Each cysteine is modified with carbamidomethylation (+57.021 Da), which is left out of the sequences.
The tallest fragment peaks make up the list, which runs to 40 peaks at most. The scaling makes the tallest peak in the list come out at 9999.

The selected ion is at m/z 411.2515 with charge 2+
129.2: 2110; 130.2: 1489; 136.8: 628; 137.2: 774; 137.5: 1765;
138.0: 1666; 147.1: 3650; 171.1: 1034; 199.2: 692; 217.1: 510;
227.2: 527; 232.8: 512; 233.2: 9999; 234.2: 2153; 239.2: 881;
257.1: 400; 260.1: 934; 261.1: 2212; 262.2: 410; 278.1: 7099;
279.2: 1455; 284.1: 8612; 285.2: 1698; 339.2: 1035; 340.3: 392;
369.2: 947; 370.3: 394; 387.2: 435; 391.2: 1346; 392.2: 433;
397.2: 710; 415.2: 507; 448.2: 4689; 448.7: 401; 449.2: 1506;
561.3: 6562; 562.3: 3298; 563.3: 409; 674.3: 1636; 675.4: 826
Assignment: FLLGLMK (confidence 99%)
Formula: C40H68N8O8S
Mass error: +0.4 ppm
Intensity explained: 54%
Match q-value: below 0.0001
From protein: MscS Mechanosensitive ion channel (Tery_4761, Q10VK9)
Organism: Trichodesmium erythraeum
Measured neutral mass: 820.488 Da
Labelled peaks:
- 147.1: y1
- 278.1: y2
- 391.2: y3
- 448.2: y4
- 561.3: y5
- 674.3: y6
- 261.1: b2
- 675.4: b6
- 129.2: y1-H2O
- 260.1: y2-H2O
- 233.2: a2
- 392.2: y3 isotope

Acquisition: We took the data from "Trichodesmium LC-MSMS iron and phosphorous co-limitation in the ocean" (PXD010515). The biological source of the sample is Trichodesmium erythraeum IMS101. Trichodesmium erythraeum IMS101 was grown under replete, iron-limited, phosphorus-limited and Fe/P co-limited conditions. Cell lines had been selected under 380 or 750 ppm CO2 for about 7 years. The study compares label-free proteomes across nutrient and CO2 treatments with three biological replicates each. The sample: strain: IMS101. The proteins had been digested by trypsin. Analysis was carried out on Orbitrap Fusion. The fragment scans are low resolution (about ±0.5 m/z).